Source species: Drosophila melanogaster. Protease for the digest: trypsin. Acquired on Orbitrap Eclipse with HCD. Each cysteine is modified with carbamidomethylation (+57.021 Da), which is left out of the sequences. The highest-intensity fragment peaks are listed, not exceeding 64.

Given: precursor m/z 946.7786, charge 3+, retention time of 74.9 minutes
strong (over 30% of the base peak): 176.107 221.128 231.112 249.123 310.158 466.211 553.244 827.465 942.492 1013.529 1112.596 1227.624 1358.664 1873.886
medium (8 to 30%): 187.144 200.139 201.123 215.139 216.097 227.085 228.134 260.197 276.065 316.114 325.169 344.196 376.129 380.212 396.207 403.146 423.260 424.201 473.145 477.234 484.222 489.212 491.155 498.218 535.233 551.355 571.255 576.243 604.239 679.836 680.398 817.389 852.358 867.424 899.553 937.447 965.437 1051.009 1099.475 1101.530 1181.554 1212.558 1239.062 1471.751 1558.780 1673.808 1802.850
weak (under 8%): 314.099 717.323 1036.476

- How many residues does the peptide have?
  Its length is 24 residues.

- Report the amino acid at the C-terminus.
  K, that is, lysine.

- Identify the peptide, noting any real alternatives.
  FTIDCTNIAEDSIMDVADFEKYIK - very strong

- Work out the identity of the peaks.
  187.144 → int. TI-CO
200.139 → int. NI-CO
201.123 → int. SI
215.139 → int. TI
216.097 → int. TN
221.128 → a2
228.134 → int. NI
231.112 → b2-H2O
249.123 → b2
260.197 → y2
276.065 → int. DC
316.114 → int. AED
344.196 → b3-H2O
376.129 → int. CTN
403.146 → int. AEDS
423.260 → y3
477.234 → b4
489.212 → int. CTNI
491.155 → int. DCTN
551.355 → y4
679.836 → y11++
680.398 → y5
827.465 → y6
852.358 → b7
937.447 → y16++
942.492 → y7
965.437 → b8
1013.529 → y8
1036.476 → b9
1051.009 → y18++
1101.530 → y19++
1112.596 → y9
1181.554 → y20++
1227.624 → y10
1239.062 → y21++
1358.664 → y11
1471.751 → y12
1558.780 → y13
1673.808 → y14
1802.850 → y15
1873.886 → y16